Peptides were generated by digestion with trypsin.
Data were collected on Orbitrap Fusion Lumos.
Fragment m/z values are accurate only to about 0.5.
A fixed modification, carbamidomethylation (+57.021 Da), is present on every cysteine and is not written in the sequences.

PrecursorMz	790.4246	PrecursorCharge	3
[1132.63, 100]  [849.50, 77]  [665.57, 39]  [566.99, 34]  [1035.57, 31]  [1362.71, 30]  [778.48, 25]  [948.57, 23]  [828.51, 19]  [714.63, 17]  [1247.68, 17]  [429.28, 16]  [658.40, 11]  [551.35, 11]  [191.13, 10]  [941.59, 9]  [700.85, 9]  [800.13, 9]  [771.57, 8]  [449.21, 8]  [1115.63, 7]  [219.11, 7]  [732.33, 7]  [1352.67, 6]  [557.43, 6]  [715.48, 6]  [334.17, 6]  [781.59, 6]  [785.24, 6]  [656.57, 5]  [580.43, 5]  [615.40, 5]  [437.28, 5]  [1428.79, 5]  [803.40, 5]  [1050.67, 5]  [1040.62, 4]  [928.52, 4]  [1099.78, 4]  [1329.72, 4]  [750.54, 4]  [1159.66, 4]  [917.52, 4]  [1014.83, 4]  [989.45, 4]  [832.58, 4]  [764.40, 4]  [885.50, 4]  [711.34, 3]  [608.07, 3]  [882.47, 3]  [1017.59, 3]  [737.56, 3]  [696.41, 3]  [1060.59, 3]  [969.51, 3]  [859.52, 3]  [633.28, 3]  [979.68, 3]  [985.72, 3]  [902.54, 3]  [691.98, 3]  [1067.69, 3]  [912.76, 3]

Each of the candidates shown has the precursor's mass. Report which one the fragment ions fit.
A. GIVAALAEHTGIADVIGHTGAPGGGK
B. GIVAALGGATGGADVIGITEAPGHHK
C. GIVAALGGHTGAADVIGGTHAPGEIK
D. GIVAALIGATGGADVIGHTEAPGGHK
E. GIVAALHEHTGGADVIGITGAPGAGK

Candidate E. Tally of matched b and y ions: 6 for A, 7 for B, 4 for C, 5 for D and 18 for E.

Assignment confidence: secure, 99%
Annotated peaks: 429.28 (y5+); 557.43 (y7+); 658.40 (y8+); 828.51 (y10+); 941.59 (y11+); 1040.62 (y12+); 979.68 (y21++); 1050.67 (y23++); 700.85 (y23+++); 928.52 (b9+); 608.07 (b13++); 1329.72 (b14+); 665.57 (b14++); 1428.79 (b15+); 714.63 (b15++); 800.13 (b17++); 1115.63 (a12+); 771.57 (y9+ or b16++)